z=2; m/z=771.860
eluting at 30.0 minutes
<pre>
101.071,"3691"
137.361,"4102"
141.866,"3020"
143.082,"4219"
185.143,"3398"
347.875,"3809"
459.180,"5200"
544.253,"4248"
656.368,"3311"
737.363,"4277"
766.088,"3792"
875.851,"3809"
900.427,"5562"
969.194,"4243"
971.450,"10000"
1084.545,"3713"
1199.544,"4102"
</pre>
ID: NTQDIAYMQETTK
Probability correct: 90%
Formula: C64H103N17O25S | Intensity explained: 49% | Backbone bonds with an ion: 5 of 12 | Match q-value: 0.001 | Source protein: Glu/Leu/Phe/Val dehydrogenase (CPZ25_019405, A0A4P9CF56) | Location: 119-131
Fragment annotation:
Imm-Q: 101.071
b4+: 459.180
y6+: 737.363
y7+: 900.427
y8+: 971.450
y9+: 1084.545
y10+: 1199.544

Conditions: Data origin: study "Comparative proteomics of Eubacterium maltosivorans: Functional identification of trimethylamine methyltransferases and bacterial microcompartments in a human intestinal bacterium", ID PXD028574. organism=Eubacterium maltosivorans. The sample: material: cells; medium: basal medium with 2.5 g/L peptone and 2.5 g/L yeast extract; treatment: carnitine; dose: 20 mM; time: late exponential phase. Proteolysis was carried out with trypsin. The peptide ions were fragmented by HCD; the mass spectrometer was Orbitrap Exploris 480.